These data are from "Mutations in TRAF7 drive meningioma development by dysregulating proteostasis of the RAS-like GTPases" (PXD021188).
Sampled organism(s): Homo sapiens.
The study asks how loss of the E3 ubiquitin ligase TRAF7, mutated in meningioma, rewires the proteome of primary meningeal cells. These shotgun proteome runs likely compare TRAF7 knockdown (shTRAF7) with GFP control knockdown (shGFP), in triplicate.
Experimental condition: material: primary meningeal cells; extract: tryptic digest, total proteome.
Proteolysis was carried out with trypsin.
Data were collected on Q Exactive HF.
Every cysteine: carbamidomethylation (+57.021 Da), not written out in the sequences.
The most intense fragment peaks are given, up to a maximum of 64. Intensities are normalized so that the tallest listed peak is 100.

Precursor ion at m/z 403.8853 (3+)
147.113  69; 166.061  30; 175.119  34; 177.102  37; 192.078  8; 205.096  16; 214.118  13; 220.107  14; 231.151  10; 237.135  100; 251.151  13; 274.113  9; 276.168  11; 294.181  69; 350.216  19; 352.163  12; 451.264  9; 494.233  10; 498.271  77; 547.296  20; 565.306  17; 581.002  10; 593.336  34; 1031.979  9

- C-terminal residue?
  Lysine [K].

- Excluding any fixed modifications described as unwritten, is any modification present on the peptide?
  Nope.

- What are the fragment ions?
  147.11 = y1 +K, 294.18 = y2 +F, 498.27 = y4 +GF, 237.14 = b2 +VH, 350.22 = b3 +L, 565.31 = b5 +NT, 276.17 = y2-H2O, 547.30 = b5-H2O, 177.10 = FG-CO internal, 205.10 = FG internal, 251.15 = HL internal, 352.16 = FGF internal

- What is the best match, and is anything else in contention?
  VHLNTFGFFK (very high)

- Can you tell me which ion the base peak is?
  m/z: 237.135 | Ion: b2 | Description: the first 2 residues (VH), charge 1+

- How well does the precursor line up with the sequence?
  By calculation the m/z is 403.8854, which means an error of -0.1 ppm.

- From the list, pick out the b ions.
  b2, b3 and b5.

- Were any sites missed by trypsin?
  No missed cleavages.